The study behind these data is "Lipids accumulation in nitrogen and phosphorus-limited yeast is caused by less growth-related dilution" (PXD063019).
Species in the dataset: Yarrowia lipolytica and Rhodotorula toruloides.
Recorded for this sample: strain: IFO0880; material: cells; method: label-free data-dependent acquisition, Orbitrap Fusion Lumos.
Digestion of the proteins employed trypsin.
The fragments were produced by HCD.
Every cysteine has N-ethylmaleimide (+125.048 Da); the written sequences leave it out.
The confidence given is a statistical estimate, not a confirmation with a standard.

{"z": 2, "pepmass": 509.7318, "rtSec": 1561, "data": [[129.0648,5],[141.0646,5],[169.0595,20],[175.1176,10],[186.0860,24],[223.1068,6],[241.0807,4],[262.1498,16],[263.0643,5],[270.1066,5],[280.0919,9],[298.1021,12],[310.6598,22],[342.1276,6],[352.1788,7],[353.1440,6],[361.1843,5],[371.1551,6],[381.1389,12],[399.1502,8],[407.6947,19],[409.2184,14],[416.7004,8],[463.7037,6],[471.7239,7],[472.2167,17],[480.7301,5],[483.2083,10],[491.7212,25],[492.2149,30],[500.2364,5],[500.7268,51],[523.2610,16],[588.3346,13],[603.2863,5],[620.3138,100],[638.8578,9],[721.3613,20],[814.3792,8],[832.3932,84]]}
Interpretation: GQ(-17.03)ETPNFSR
Probability: 70%
Also possible: none found
Neutral mass: 1017.449 Da
Fragment assignments: a2 = 141.06 | b2 = 169.06 | y1 = 175.12 | int. Q(-17.03)E = 241.08 | y2 = 262.15 | a3 = 270.11 | b3-H2O = 280.09 | b3 = 298.10 | y5 2+ = 310.66 | int. Q(-17.03)ET = 342.13 | y6-H2O 2+ = 352.18 | y6 2+ = 361.18 | a4 = 371.16 | b4-H2O = 381.14 | b4 = 399.15 | y3 = 409.22 | y7-H2O 2+ = 416.70 | y8-H2O 2+ = 472.22 | precursor-H2O 2+ = 500.73 | y4 = 523.26 | y5-NH3 = 603.29 | y5 = 620.31 | y6 = 721.36 | y7-H2O = 832.39